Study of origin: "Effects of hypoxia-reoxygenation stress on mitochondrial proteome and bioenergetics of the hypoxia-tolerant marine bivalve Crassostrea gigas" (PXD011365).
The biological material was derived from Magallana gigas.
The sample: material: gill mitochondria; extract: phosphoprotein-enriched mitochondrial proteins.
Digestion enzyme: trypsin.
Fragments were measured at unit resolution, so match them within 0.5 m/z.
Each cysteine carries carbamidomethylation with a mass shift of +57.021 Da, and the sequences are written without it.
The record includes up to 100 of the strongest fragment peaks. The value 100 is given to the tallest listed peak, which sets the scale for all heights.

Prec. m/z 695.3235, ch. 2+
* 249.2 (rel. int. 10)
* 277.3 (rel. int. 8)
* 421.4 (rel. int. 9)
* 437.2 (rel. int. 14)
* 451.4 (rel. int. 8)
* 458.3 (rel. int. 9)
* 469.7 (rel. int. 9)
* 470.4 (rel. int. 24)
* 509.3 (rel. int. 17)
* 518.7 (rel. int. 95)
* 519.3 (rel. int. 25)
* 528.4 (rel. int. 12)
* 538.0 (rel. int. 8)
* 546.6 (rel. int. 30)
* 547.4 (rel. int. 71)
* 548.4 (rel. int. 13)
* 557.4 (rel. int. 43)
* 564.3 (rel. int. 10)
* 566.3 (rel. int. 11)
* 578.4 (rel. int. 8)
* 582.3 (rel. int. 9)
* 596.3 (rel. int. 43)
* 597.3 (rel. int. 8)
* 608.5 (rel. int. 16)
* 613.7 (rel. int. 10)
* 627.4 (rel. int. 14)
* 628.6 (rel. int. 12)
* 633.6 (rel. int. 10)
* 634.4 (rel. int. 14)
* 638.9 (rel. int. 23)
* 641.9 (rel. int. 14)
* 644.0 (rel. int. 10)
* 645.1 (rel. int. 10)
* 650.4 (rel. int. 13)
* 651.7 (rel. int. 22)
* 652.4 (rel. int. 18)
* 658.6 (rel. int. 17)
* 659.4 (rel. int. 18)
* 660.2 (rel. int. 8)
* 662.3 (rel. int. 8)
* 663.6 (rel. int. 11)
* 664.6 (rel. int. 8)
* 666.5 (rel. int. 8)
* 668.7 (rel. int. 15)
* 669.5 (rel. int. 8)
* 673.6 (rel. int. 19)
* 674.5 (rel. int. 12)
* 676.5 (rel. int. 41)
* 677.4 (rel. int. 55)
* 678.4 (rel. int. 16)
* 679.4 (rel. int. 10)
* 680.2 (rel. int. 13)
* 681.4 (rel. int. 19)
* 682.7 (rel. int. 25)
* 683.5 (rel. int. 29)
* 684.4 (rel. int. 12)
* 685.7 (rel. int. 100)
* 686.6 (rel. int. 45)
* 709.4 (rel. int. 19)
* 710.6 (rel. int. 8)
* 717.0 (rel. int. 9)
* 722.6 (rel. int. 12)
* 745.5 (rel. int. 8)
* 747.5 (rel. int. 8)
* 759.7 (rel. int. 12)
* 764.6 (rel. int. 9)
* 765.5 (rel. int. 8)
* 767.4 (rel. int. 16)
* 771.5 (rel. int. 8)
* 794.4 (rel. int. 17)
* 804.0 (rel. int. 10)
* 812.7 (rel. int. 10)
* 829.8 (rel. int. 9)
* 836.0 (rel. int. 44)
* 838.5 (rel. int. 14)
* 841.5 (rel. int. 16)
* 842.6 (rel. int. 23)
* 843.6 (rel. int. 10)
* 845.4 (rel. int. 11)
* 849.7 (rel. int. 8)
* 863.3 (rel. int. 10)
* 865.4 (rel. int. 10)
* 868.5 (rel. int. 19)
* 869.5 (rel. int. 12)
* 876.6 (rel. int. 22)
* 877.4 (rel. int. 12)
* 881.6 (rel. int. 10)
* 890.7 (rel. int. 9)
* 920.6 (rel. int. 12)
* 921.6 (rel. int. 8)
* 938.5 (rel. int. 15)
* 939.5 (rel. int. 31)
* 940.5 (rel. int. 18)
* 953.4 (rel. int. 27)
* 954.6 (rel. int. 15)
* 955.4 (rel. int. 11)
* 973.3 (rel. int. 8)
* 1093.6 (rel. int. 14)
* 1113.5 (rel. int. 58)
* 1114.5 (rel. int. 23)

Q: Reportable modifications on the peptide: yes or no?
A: No, none.

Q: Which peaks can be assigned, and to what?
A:
y4 509.3
y5 +S 596.3
y6 +I 709.4
y7 +E 838.5
y8 +D 953.4
y9 +C 1113.5
y9²⁺ 557.4
b2 +LY 277.3
b3 +C 437.2
b5 +DE 681.4
b6 +I 794.4
b7-H2O 863.3
a2 249.2
y5 13C 597.3
y6 13C 710.6
y8 13C 954.6
y9 13C 1114.5

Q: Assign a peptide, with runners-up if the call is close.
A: LYCDEISSQFK
How sure: confident

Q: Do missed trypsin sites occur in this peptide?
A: There are none.

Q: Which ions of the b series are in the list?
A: b2, b3, b5 and b6.

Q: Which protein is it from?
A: Methionine--tRNA ligase, mitochondrial (CGI_10018638, K1RMZ0), residues 417 to 427 (other genes whose proteins hold it: 1).